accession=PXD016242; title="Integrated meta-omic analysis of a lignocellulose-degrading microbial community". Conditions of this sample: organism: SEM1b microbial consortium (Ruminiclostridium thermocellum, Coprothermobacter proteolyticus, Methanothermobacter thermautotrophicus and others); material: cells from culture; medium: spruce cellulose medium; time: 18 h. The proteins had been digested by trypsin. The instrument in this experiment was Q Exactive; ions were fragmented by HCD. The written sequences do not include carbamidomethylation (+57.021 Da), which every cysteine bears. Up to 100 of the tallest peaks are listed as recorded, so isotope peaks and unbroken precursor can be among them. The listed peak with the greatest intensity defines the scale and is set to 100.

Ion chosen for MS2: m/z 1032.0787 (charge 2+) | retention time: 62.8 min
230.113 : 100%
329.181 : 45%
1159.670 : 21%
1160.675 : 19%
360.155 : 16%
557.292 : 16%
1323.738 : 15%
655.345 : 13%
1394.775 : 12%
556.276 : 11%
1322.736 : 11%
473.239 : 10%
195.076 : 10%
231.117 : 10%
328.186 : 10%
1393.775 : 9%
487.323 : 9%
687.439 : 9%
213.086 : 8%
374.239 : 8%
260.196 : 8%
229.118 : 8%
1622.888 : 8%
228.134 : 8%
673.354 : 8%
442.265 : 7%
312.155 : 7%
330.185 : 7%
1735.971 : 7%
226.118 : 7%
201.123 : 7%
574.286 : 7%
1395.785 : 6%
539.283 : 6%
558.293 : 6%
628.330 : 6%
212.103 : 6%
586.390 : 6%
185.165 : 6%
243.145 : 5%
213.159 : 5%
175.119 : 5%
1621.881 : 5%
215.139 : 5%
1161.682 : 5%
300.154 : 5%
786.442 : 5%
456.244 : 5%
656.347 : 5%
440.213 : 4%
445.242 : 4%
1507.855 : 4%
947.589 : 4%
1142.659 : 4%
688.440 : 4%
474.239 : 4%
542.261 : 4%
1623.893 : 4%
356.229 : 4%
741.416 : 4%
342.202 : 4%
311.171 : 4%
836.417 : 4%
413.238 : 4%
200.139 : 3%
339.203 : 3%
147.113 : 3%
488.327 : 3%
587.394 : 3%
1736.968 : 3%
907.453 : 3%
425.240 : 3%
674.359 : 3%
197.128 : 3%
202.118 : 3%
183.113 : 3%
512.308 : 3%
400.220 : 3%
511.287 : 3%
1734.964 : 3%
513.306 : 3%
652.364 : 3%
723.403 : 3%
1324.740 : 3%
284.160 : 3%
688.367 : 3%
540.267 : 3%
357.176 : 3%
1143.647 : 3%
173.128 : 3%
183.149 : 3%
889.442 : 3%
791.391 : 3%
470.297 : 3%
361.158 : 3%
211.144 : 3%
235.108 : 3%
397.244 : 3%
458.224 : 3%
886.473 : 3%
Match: TQVLDIAYPDFITVLNKL
Match confidence: 99%
Molecular formula: C97H155N21O28 | Calculated mass: 2062.1350 Da | Precursor mass error: +3.8 ppm | Explained intensity: 80% | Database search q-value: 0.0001 | Protein match: 3-phosphoshikimate 1-carboxyvinyltransferase (aroA, A3DGD9) | Neutral mass: 2062.143 Da
Interpreted peaks: 260.196 [y2 +KL]; 374.239 [y3 +N]; 487.323 [y4 +L]; 586.390 [y5 +V]; 687.439 [y6 +T]; 947.589 [y8 +FI]; 1159.670 [y10 +PD]; 1322.736 [y11 +Y]; 1393.775 [y12 +A]; 1621.881 [y14 +DI]; 1734.964 [y15 +L]; 230.113 [b2 +TQ]; 329.181 [b3 +V]; 442.265 [b4 +L]; 557.292 [b5 +D]; 741.416 [b7 +IA]; 356.229 [y3-H2O]; 470.297 [y4-NH3]; 212.103 [b2-H2O]; 213.086 [b2-NH3]; 311.171 [b3-H2O]; 312.155 [b3-NH3]; 425.240 [b4-NH3]; 539.283 [b5-H2O]; 540.267 [b5-NH3]; 652.364 [b6-H2O]; 723.403 [b7-H2O]; 886.473 [b8-H2O]; 202.118 [a2]; 173.128 [int TV-CO]; 183.113 [int TV-H2O]; 185.165 [int VL-CO]; 197.128 [int IT-H2O]; 200.139 [int QV-CO]; 201.123 [int TV]; 213.159 [int VL]; 215.139 [int IT]; 228.134 [int QV]; 229.118 [int LD]; 235.108 [int AY]; 243.145 [int NK]; 300.154 [int DIA]; 328.186 [int VLD]; 342.202 [int LDI]; 360.155 [int PDF]; 413.238 [int LDIA]; 445.242 [int IAYP]; 456.244 [int QVLD]; 473.239 [int PDFI]; 574.286 [int PDFIT]; 673.354 [int PDFITV]; 231.117 [b2+i]; 330.185 [b3+i]; 361.158 [int PDF+i]; 474.239 [int PDFI+i]; 488.327 [y4+i]; 558.293 [b5+i]; 587.394 [y5+i]; 674.359 [int PDFITV+i]; 688.440 [y6+i]; 1160.675 [y10+i]; 1161.682 [y10+2i]; 1323.738 [y11+i]; 1324.740 [y11+2i]; 1394.775 [y12+i]; 1395.785 [y12+2i]; 1622.888 [y14+i]; 1623.893 [y14+2i]